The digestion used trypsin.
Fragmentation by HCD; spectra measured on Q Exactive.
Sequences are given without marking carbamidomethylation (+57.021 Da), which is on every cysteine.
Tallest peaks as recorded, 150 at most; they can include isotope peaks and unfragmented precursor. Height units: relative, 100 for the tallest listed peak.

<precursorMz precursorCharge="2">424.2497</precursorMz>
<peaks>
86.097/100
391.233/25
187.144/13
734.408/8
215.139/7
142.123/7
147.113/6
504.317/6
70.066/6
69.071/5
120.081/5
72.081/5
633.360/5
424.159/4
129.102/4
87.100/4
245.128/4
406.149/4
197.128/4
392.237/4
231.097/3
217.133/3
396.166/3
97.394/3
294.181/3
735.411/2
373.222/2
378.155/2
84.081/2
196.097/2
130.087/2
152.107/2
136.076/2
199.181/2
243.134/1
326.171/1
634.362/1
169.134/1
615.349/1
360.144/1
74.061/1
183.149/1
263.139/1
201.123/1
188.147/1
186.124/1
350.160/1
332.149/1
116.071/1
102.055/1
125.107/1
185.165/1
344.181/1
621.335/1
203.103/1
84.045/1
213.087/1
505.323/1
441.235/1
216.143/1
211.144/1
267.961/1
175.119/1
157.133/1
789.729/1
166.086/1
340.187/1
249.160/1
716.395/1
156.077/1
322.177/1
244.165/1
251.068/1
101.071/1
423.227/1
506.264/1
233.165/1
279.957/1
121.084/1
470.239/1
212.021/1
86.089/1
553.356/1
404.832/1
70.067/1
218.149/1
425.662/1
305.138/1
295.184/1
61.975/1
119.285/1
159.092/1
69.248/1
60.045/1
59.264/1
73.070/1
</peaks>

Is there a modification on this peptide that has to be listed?
The answer is no.

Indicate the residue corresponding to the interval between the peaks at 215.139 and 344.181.
Gap of 129.042 observed, consistent with residue mass 129.043 for glutamate (E).

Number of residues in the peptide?
It contains 7 residues.

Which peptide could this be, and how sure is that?
ITELPFK
Chance of being right: 99%

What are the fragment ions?
86.097 imm L/I, 391.233 y3, 187.144 a2, 734.408 y6, 215.139 b2, 147.113 y1, 504.317 y4, 70.066 imm P, 120.081 imm F, 633.360 y5, 129.102 y1-H2O, 87.100 imm L/I isotope, 245.128 int. PF, 197.128 b2-H2O, 392.237 y3 isotope, 231.097 int. TE, 217.133 int. PF-CO, 294.181 y2, 735.411 y6 isotope, 373.222 y3-H2O, 84.081 imm K-NH3, 130.087 y1-NH3, 243.134 int. EL, 326.171 b3-H2O, 634.362 y5 isotope, 615.349 y5-H2O, 74.061 imm T, 183.149 int. LP-CO, 188.147 a2 isotope, 102.055 imm E, 344.181 b3, 203.103 int. TE-CO, 84.045 imm E-H2O, 213.087 int. TE-H2O, 505.323 y4 isotope, 441.235 int. TELP, 216.143 b2 isotope, 211.144 int. LP, 340.187 int. ELP, 716.395 y6-H2O, 322.177 int. ELP-H2O, 121.084 imm F isotope, 295.184 y2 isotope

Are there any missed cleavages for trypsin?
Zero missed sites.

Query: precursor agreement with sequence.
From the calculated m/z, 424.2498, an error of -0.3 ppm follows.

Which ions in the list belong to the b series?
b2 and b3.